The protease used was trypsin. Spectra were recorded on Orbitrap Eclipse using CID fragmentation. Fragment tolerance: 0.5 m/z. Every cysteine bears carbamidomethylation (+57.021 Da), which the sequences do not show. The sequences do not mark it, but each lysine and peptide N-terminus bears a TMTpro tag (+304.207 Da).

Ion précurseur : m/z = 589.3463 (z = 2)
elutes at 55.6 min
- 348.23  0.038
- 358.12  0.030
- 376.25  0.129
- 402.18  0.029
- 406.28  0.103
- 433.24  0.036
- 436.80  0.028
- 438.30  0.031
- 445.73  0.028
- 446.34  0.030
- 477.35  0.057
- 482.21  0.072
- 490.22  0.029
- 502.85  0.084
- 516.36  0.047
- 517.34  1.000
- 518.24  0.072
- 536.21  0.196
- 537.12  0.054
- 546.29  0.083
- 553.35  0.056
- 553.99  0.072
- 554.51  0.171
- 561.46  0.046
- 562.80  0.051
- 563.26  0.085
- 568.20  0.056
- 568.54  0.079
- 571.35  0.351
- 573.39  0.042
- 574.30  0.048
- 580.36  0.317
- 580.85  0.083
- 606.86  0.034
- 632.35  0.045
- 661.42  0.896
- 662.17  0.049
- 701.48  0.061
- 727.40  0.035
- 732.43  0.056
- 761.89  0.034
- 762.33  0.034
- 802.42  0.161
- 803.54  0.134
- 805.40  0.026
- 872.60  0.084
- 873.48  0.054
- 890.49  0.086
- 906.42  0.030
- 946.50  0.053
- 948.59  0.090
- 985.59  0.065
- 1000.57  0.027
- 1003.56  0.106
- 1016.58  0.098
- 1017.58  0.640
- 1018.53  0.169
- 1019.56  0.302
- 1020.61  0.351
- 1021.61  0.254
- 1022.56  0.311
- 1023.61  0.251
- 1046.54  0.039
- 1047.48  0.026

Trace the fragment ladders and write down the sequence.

The uncharged mass of the precursor at m/z 589.3463 (2+) is 1176.678 Da.

Reading from the C-terminal end, the y series starts at water plus a proton (19.018):
y 446.34: +427.32 = a gap (residues unknown)
y 517.34: +71.00 = A
y 632.35: +115.01 = D
y 802.42: +170.07 = possibly A + V, or G + L/I
Step from the last y ion to MH+: 375.27 = A with the terminal +304.21

Reading the b ions from the N-terminus, with a proton (1.007) as the start:
b1 376.25: +375.24 = A with the terminal +304.21
b2 433.24: +56.99 = G
b3 546.29: +113.05 = L/I
b4 661.42: +115.13 = D
b5 732.43: +71.01 = A
b7 890.49: +158.06 = possibly A + S, or G + T
b8 1003.56: +113.07 = L/I
Mass difference, last b ion to MH+ minus H2O: 156.11 = R

Partial sequence: AGLDA[gap 158.06]LR. L is written for L/I.

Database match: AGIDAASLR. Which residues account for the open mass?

AS weighs 158.069, for the gap of 158.06.
Calculated mass 1176.679 Da; observed 1176.678 Da.

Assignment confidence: confident, 99%
Ions assigned:
348.23: a(1)
376.25: b(1)
433.24: b(2)
446.34: y(4)
517.34: y(5)
518.24: y(5) isotope
546.29: b(3)
580.36: parent-H2O 2+
632.35: y(6)
661.42: b(4)
727.40: y(7)-H2O
732.43: b(5)
802.42: y(8)
890.49: b(7)
985.59: b(8)-H2O
1003.56: b(8)